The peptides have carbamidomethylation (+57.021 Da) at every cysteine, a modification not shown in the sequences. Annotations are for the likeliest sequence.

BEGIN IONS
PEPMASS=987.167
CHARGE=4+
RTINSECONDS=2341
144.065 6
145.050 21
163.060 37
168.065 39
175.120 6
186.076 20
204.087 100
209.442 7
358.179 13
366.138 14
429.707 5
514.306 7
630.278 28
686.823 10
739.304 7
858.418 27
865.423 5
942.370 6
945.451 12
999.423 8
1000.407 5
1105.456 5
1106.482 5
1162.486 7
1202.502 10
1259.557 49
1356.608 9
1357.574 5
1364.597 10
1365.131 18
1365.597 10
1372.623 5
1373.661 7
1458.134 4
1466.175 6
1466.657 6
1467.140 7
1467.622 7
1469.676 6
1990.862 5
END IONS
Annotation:
ion	m/z
HexNAc fragment	144.065
HexNAc-2H2O	168.065
y1	175.120
HexNAc-H2O	186.076
HexNAc	204.087
int. PYP	358.179
HexHexNAc	366.138
y7^2	429.707
y4	514.306
y11^2	630.278
y12^2	686.823
b6	739.304
y7	858.418
y15^2	865.423
y8	945.451
b8	999.423
y9	1105.456
y10	1162.486
y11	1259.557
b11	1356.608
Y0^2	1364.597
y12	1372.623
Y1^2	1466.175
b12	1469.676
Proposed sequence: N[+1216.4229]ETQHEPYPLM[+15.9949]LPGCSPSCPLER selected as M+1, 90%
PTMs: an N-glycan of composition HexNAc2Hex5 on N1 and oxidation on M11
Formula: C161H254N34O74S3
Theoretical neutral mass: 3943.6320 Da
Share of listed intensity explained: 72%
Bonds covered: 10 of 22
Protein match: Prostatic acid phosphatase (ACP3, P15309)
Position in protein: 333-355

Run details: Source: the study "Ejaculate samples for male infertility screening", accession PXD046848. The origin of the sample is Homo sapiens. Proteins were cut into peptides with trypsin. Spectra from Q Exactive HF.